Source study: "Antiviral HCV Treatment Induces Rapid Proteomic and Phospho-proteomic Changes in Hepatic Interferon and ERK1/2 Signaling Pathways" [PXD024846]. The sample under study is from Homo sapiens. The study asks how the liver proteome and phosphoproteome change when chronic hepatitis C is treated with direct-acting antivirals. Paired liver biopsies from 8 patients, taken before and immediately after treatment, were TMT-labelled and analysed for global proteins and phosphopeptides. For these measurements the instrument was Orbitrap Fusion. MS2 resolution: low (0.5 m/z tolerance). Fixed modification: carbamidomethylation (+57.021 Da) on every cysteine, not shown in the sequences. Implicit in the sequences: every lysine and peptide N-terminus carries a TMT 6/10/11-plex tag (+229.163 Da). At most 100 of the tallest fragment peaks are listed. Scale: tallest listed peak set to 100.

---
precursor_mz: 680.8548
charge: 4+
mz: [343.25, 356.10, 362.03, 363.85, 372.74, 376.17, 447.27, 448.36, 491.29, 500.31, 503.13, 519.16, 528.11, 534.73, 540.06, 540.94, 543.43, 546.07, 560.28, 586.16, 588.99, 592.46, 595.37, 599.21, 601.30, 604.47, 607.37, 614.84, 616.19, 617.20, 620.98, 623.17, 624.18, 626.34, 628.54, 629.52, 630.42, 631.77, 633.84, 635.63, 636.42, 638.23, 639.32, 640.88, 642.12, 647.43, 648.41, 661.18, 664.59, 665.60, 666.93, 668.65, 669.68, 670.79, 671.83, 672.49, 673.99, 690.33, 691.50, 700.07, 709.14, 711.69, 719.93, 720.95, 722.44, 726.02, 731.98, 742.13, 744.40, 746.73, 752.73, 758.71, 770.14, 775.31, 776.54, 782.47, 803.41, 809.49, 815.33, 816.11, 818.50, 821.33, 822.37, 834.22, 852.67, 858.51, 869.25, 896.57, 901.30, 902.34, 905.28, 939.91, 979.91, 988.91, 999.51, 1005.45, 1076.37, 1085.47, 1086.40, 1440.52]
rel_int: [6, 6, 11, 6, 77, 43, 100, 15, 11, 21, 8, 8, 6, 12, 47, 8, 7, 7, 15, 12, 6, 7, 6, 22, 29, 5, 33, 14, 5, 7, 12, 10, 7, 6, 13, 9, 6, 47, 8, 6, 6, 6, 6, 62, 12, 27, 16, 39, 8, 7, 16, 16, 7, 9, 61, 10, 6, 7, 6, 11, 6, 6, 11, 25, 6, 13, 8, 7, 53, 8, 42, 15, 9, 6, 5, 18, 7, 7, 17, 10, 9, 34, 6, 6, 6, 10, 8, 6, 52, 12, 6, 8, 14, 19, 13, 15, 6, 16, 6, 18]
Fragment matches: 376.17 [y1]; 447.27 [y2]; 560.28 [y3]; 647.43 [y4]; 744.40 [y5]; 372.74 [y5²⁺]; 815.33 [y6]; 999.51 [y8]; 500.31 [y8²⁺]; 592.46 [y10²⁺]; 640.88 [y11²⁺]; 770.14 [y13²⁺]; 818.50 [y14²⁺]; 343.25 [b1]; 821.33 [b5]; 1085.47 [b7]; 1440.52 [b10]; 720.95 [b10²⁺]; 631.77 [y11-H2O²⁺]; 803.41 [b5-H2O]; 671.83 [b10-H3PO4²⁺]; 939.91 [b16-H3PO4²⁺]; 979.91 [b16-H2O²⁺]; 988.91 [b16²⁺ or b17-H3PO4²⁺]; 448.36 [y2 iso1]; 822.37 [b5 iso1]; 1086.40 [b7 iso1]
First choice: IPSFFPS(+79.97)PEEPPSPSAPSIAK
Estimated probability: 85%
Other candidates: IPS(+79.97)FFPSPEEPPSPSAPSIAK (confidence 10%)
Positional isomers that this scan does not fully resolve.
PTMs: phosphorylation on S7
Chemical formula: C118[13C]8H193N24[15N]2O38P
Precursor mass error: -0.5 ppm
Share of listed intensity explained: 47%
Bonds covered: 13 of 20
From protein: A-kinase anchor protein 13 (AKAP13, Q12802)
Species: Homo sapiens
Precursor neutral mass: 2719.390 Da
Order not shown by the fragments: P2-F5, P6-S7, P12-S13, P14-S15